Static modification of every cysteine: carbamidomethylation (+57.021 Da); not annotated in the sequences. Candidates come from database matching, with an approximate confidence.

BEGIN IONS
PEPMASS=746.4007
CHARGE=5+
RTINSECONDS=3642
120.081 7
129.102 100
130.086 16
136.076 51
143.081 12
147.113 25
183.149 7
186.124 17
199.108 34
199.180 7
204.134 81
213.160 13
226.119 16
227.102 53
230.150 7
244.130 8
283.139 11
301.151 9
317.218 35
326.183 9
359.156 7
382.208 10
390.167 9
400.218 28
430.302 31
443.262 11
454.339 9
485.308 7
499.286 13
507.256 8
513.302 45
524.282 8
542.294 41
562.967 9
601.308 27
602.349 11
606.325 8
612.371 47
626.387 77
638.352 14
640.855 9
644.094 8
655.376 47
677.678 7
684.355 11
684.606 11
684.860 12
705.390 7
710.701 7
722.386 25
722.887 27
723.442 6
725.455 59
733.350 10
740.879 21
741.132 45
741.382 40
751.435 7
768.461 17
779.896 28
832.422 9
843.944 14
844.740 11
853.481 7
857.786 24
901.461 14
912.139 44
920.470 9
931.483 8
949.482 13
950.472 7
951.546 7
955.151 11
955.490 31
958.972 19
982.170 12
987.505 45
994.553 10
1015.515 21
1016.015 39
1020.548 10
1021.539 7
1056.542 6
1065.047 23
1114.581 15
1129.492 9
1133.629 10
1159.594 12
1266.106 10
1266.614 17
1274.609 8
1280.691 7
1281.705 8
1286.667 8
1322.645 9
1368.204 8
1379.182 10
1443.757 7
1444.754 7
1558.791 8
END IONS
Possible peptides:
  (carb)-VGDKVLLPEYGGTKVVLDDKDYFLFRDGDILGK | 99%
Modified residues: carbamylation on the N-terminus; Formula: C171H267N41O52; Calculated mass: 3726.9509 Da; Cleavages seen: 23 of 32; Neutral mass: 3726.967 Da
Fragment assignments: 120.081 is F immonium, 129.102 is y1-18, 130.086 is y1-17, 136.076 is Y immonium, 143.081 is b1, 147.113 is y1, 186.124 is y2-18, 199.108 is internal-PE-28, 204.134 is y2, 213.160 is internal-VL, 227.102 is internal-PE, 230.150 is internal-TK, 244.130 is internal-DK, 301.151 is internal-GDK, 317.218 is y3, 359.156 is internal-DDK, 390.167 is internal-PEY, 400.218 is internal-GDKV, 430.302 is y4, 454.339 is internal-KVLL, 524.282 is b5-18, 542.294 is b5, 562.967 is y14^3+, 601.308 is y15^3+, 602.349 is y6, 638.352 is b6-17, 640.855 is y11^2+, 655.376 is b6, 722.386 is y12^2+, 722.887 is y12^2+ iso1, 751.435 is b7-17, 768.461 is b7, 779.896 is y13^2+, 843.944 is y14^2+, 857.786 is y23^3+, 901.461 is y15^2+, 912.139 is y24^3+, 955.151 is y25^3+, 955.490 is y25^3+ iso1, 958.972 is y16^2+, 987.505 is y26^3+, 994.553 is b9, 1015.515 is y17^2+, 1016.015 is y17^2+ iso1, 1020.548 is y9, 1021.539 is b19^2+, 1056.542 is y18-17^2+, 1065.047 is y18^2+, 1114.581 is y19^2+, 1133.629 is y10, 1280.691 is y11, 1281.705 is y11 iso1, 1443.757 is y12, 1444.754 is y12 iso1, 1558.791 is y13

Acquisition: Sample source (organism): Homo sapiens. Sample details: clinical group: histologically normal; time: fetal; material: testis; extract: basic reversed-phase peptide fractionation; method: basic reversed-phase fractionation, LTQ Orbitrap Elite; fraction: 23. Proteolysis was carried out with trypsin. The technique used to fragment the peptides was HCD.